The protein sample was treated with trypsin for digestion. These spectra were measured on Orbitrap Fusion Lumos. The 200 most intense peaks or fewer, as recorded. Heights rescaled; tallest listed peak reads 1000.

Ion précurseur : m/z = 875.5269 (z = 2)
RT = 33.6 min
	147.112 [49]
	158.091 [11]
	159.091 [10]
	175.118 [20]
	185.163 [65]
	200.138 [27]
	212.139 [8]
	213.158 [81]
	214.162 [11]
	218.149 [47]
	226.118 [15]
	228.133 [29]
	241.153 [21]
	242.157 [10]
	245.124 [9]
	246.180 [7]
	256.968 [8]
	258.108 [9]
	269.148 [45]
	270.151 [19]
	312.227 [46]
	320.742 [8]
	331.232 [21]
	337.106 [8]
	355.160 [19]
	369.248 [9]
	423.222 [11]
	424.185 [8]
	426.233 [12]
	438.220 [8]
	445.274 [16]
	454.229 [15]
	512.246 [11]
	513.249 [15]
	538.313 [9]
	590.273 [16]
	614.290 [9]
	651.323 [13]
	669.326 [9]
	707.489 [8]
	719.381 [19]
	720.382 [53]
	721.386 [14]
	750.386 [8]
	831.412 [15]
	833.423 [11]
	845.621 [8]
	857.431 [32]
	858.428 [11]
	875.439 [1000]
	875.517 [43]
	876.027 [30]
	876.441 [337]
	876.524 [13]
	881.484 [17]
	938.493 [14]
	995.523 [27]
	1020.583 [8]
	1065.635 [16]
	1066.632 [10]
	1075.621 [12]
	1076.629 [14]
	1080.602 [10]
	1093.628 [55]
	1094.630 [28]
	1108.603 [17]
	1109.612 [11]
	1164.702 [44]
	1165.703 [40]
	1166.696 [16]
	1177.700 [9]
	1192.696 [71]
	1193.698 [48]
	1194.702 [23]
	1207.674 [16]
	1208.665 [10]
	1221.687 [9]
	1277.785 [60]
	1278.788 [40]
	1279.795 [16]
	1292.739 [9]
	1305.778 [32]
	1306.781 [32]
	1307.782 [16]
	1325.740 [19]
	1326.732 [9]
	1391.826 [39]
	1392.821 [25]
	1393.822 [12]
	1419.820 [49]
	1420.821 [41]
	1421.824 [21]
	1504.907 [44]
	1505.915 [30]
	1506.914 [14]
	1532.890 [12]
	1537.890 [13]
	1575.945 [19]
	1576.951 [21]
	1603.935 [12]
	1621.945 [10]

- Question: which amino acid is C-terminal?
  Lysine, written K.

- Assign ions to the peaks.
  147.112 → y1 +K
218.149 → y2 +A
331.232 → y3 +L
445.274 → y4 +N
1325.740 → y13
1537.890 → y15 +VI
213.158 → b2 +VI
312.227 → b3 +V
1093.628 → b11
1192.696 → b12 +V
1305.778 → b13 +L
1419.820 → b14 +N
1532.890 → b15 +L
1603.935 → b16 +A
200.138 → y2-H2O
1075.621 → b11-H2O
538.313 → b11-H2O 2+
185.163 → a2
1065.635 → a11
1164.702 → a12
1277.785 → a13
1391.826 → a14
1504.907 → a15
1575.945 → a16
228.133 → int LN
214.162 → b2 13C
1066.632 → a11 13C
1076.629 → b11-H2O 13C
1094.630 → b11 13C
1165.703 → a12 13C
1166.696 → a12 13C2
1193.698 → b12 13C
1194.702 → b12 13C2
1278.788 → a13 13C
1279.795 → a13 13C2
1306.781 → b13 13C
1307.782 → b13 13C2
1326.732 → y13 13C
1392.821 → a14 13C
1393.822 → a14 13C2
1420.821 → b14 13C
1421.824 → b14 13C2
1505.915 → a15 13C
1506.914 → a15 13C2
1576.951 → a16 13C

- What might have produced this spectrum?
  VIVIGPRPSSSVLNLAK (99%)